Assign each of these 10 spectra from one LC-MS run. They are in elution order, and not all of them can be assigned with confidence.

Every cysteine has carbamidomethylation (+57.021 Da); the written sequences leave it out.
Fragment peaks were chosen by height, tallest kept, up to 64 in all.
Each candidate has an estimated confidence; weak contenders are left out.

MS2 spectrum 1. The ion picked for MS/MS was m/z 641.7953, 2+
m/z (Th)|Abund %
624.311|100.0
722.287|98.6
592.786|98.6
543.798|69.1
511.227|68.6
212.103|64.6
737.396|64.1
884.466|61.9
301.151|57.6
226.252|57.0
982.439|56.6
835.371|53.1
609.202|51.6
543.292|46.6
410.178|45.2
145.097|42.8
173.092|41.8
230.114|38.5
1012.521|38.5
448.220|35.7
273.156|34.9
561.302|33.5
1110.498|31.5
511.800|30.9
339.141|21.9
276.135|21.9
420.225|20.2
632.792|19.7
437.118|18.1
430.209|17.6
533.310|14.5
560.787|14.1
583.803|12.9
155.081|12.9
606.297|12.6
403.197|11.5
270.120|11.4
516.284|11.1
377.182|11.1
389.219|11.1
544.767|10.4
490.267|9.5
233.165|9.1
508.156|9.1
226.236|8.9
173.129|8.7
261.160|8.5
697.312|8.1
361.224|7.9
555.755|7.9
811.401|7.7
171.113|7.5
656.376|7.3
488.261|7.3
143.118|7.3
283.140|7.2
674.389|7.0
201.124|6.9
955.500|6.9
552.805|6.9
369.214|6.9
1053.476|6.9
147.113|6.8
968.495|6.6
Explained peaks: none made
Top hit: unknown

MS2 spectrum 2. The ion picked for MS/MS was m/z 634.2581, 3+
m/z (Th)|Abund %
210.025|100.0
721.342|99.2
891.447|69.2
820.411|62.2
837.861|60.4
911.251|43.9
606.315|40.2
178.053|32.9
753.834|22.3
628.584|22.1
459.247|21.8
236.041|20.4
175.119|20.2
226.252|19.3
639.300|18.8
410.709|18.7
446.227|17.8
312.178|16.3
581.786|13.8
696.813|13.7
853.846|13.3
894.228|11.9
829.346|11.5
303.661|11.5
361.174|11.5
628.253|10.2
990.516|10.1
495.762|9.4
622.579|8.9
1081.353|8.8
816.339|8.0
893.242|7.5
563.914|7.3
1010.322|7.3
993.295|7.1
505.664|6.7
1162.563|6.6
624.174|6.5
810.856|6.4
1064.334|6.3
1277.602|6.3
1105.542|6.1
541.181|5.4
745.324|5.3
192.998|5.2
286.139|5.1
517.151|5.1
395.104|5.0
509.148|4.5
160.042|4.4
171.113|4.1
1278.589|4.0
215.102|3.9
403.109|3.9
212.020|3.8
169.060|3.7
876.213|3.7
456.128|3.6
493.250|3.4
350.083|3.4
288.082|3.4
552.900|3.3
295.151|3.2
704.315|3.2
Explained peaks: none made
Top hit: unknown

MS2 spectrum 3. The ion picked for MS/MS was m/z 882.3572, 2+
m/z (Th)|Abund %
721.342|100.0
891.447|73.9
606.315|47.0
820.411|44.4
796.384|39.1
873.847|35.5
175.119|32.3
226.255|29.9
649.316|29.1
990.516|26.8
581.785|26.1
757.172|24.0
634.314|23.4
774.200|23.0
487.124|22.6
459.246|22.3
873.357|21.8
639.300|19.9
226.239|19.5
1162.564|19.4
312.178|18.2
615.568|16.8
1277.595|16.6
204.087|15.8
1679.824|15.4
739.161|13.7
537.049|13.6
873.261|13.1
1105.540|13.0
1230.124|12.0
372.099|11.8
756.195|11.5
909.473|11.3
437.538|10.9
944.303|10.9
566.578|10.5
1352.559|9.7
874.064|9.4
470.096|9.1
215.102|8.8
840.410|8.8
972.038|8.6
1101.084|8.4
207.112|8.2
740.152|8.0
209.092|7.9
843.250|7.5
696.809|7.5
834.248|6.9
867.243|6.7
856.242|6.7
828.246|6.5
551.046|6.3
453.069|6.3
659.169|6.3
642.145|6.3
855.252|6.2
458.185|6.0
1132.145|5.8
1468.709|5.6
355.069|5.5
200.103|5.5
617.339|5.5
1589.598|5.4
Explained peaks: none made
Top hit: unknown

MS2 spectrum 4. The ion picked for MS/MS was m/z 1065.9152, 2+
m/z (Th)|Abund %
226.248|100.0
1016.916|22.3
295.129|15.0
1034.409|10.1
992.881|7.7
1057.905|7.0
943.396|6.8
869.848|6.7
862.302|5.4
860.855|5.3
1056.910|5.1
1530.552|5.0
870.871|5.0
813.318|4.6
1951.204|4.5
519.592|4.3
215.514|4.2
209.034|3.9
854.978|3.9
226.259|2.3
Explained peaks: none made
Top hit: none found

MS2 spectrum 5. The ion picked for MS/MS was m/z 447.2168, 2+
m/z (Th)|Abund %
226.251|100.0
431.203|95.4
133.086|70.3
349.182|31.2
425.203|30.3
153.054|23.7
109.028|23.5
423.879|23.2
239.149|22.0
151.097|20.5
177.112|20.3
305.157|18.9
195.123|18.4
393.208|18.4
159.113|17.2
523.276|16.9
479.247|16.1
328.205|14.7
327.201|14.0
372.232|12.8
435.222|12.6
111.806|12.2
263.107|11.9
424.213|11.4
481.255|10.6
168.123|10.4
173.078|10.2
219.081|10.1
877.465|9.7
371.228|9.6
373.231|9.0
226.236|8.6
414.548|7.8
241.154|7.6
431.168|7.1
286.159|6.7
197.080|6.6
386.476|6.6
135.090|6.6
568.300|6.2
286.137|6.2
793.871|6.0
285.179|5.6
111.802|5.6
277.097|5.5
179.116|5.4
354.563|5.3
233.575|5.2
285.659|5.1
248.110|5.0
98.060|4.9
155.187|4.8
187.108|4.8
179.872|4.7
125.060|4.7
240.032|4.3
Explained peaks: none made
Top hit: not identified

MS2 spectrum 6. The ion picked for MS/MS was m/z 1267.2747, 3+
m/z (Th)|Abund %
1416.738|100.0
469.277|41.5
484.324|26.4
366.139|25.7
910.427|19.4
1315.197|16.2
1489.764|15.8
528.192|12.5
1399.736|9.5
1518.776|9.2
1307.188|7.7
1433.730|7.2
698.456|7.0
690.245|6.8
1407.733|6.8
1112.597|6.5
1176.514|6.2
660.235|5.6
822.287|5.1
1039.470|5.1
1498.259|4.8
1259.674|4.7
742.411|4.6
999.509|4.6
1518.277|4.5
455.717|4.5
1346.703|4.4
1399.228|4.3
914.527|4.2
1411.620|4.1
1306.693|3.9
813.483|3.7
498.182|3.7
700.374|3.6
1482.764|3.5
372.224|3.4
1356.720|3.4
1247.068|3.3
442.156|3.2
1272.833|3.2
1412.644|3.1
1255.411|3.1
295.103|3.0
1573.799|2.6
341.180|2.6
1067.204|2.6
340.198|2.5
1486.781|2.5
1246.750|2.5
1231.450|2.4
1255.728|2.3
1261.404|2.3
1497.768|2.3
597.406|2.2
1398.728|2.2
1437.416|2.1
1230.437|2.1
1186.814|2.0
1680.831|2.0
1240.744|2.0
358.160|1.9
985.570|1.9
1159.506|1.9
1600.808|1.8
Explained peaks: 484.324 [y4]; 698.456 [y6]; 914.527 [y8]; 813.483 [y7]; 597.406 [y5]; 985.570 [y9]
Top hit: VQCPRNELKGLIQTDQELFS(+79.97)S(+79.97)PNATDTIPLVR (55%); something unlisted (45%)

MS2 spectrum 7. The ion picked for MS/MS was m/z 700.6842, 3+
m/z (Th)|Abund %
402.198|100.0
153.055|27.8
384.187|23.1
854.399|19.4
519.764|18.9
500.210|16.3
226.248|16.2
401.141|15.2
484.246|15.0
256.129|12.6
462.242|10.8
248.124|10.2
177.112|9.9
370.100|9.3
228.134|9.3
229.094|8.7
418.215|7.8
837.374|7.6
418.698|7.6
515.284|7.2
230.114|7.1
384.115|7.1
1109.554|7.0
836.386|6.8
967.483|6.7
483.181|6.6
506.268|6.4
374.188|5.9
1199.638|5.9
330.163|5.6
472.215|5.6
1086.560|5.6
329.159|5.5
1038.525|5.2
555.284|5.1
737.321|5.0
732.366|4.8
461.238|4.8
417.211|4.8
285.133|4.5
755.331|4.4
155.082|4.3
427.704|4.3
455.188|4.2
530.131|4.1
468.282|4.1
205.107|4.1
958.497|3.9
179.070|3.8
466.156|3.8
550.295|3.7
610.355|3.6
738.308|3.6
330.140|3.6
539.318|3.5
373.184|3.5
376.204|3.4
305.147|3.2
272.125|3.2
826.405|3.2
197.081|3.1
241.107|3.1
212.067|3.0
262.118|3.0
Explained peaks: none made
Top hit: unidentified

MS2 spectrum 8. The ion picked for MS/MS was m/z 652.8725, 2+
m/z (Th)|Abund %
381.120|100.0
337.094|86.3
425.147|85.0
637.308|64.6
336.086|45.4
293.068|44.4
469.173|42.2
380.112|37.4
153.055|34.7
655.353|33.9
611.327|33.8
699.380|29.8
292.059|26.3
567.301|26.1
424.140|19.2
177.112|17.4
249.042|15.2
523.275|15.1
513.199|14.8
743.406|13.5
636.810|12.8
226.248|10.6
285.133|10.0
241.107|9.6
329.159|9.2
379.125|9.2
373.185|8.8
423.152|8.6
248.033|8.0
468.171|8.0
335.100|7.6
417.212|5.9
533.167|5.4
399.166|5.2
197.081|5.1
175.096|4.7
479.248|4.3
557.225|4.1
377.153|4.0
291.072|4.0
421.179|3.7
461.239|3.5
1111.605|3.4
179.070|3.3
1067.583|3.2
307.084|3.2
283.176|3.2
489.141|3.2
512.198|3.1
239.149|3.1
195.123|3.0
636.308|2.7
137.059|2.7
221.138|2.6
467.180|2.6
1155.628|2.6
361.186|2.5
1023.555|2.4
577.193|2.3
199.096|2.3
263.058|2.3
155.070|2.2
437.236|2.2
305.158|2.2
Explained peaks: none made
Top hit: no peptide assigned

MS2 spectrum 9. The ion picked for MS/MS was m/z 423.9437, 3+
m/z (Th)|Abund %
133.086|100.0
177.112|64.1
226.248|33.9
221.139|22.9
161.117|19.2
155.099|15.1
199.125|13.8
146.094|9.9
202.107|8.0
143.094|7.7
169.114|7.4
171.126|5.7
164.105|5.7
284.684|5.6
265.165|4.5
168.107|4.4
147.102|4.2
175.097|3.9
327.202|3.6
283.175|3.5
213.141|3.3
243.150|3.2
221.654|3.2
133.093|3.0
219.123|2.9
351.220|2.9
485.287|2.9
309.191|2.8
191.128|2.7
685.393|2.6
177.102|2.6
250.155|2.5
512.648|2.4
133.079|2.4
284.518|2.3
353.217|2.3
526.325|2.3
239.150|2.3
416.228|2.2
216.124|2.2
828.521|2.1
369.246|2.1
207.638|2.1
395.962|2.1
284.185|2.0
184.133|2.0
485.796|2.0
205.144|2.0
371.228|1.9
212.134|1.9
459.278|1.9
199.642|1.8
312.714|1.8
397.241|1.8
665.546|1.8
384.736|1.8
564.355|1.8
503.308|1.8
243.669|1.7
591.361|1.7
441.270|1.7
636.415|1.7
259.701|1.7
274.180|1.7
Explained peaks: none made
Top hit: no peptide assigned

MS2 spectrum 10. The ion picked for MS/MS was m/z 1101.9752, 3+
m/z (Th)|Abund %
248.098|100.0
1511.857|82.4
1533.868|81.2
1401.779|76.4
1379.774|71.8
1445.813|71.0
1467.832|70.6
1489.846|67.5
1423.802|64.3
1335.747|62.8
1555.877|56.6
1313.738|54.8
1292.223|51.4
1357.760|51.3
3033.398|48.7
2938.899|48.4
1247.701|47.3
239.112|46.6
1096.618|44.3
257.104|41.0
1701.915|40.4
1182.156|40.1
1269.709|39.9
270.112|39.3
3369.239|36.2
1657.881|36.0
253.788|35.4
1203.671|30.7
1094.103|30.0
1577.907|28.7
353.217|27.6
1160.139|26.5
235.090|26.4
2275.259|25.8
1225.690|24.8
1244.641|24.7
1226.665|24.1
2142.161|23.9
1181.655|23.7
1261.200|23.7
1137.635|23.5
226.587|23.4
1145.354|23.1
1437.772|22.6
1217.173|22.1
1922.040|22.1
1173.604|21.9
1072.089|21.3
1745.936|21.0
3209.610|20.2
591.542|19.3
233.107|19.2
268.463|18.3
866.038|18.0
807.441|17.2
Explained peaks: none made
Top hit: unknown

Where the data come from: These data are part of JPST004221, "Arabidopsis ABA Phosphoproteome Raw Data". Species sampled: Arabidopsis thaliana. Experimental condition: strain: Col-0; genotype: wild type; material: root; treatment: abscisic acid (ABA); dose: 50 µM; time: 0 min; extract: phosphopeptide enrichment (HAMMOC). The protease here was trypsin. Peptides were fragmented with HCD and the spectra were recorded on Q Exactive.